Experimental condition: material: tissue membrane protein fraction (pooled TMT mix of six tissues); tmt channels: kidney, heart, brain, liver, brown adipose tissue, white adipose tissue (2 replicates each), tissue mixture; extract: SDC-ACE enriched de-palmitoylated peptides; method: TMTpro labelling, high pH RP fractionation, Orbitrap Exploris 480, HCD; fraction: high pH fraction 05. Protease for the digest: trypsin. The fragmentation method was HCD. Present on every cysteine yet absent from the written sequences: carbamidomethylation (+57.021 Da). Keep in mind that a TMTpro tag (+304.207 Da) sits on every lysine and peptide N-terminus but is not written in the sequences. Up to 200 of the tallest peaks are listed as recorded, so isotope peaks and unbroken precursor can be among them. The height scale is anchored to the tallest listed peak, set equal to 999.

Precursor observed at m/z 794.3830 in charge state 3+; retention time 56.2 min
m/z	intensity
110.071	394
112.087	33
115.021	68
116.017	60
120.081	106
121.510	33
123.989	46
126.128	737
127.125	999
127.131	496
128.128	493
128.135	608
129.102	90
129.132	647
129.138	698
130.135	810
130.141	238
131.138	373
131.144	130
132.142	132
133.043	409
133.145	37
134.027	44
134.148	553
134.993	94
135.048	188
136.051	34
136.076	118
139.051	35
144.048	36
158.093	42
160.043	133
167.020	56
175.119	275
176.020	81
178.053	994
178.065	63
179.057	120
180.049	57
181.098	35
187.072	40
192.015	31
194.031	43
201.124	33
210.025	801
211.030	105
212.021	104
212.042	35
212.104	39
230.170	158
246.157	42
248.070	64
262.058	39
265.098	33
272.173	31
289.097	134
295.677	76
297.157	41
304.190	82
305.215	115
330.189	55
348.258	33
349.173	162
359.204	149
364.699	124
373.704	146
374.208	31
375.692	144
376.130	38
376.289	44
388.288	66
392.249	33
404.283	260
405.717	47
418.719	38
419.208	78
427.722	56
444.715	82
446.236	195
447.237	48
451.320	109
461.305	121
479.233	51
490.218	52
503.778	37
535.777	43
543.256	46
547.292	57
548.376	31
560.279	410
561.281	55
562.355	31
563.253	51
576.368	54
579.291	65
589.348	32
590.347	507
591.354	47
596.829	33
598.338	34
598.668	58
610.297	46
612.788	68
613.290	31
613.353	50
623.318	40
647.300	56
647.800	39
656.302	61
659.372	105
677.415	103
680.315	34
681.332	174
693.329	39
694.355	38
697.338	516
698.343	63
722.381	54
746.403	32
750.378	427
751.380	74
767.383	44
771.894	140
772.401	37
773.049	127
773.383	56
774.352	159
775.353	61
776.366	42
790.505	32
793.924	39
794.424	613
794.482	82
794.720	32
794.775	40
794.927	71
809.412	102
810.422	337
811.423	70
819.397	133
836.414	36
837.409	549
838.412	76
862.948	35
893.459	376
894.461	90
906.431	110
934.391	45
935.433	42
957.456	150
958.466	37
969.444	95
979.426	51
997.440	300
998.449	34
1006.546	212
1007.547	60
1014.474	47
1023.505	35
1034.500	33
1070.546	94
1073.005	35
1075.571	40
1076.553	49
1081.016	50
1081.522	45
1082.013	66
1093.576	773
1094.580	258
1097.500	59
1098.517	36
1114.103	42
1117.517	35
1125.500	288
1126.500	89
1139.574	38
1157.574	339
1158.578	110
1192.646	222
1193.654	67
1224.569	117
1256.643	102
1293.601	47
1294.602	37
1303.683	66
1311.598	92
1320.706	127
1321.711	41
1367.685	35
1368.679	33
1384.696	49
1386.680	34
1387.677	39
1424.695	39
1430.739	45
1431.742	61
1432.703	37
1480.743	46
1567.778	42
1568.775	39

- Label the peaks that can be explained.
  175.119: y1; 359.204: y3; 446.236: y4; 560.279: y5; 697.338: y6; 349.173: y6^2; 810.422: y7; 405.717: y7^2; 957.456: y8; 479.233: y8^2; 1070.546: y9; 535.777: y9^2; 1157.574: y10; 579.291: y10^2; 1256.643: y11; 1384.696: y12; 404.283: b1; 461.305: b2; 590.347: b3; 750.378: b4; 837.409: b5; 997.440: b6; 1125.500: b7; 1224.569: b8; 1311.598: b9; 1424.695: b10; 158.093: y1-17; 543.256: y5-17; 680.315: y6-17; 893.459: y8-64; 447.237: y8-64^2; 1006.546: y9-64; 503.778: y9-64^2; 1093.576: y10-64; 547.292: y10-64^2; 1192.646: y11-64; 1320.706: y12-64; 1367.685: y12-17; 1480.743: y13-64; 819.397: b5-18; 979.426: b6-18; 1293.601: b9-18; 376.289: a1; 562.355: a3; 722.381: a4; 809.412: a5; 969.444: a6; 1097.500: a7; 773.049: precursor-64^3; 187.072: internal GE; 201.124: internal SL; 248.070: internal CS; 289.097: internal CQ; 374.208: internal LM(ox)L; 376.130: internal SCQ; 110.071: imm H; 112.087: imm R-17; 133.043: imm C(cam); 305.215: intact tag; 126.128: reporter ion; 127.125: reporter ion; 127.131: reporter ion; 128.128: reporter ion; 128.135: reporter ion; 129.132: reporter ion; 129.138: reporter ion; 130.135: reporter ion; 130.141: reporter ion; 131.138: reporter ion; 131.144: reporter ion; 132.142: reporter ion; 133.145: reporter ion; 134.148: reporter ion; 561.281: y5 isotope; 591.354: b3 isotope; 698.343: y6 isotope; 751.380: b4 isotope; 773.383: precursor-64^3 isotope; 811.423: y7 isotope; 838.412: b5 isotope; 894.461: y8-64 isotope; 958.466: y8 isotope; 998.449: b6 isotope; 1007.547: y9-64 isotope; 1094.580: y10-64 isotope; 1126.500: b7 isotope; 1158.578: y10 isotope; 1193.654: y11-64 isotope; 1294.602: b9-18 isotope; 1321.711: y12-64 isotope; 1368.679: y12-17 isotope

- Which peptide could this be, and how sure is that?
  VGECSCQVSLM(ox)LHNSPSR, 99%

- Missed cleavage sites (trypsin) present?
  There are none.

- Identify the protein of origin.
  Myosin light chain kinase, smooth muscle (Mylk, Q6PDN3, Mus musculus), residues 788 to 805.

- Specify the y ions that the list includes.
  y1, y3, y4, y5, y6, y7, y8, y9, y10, y11 and y12.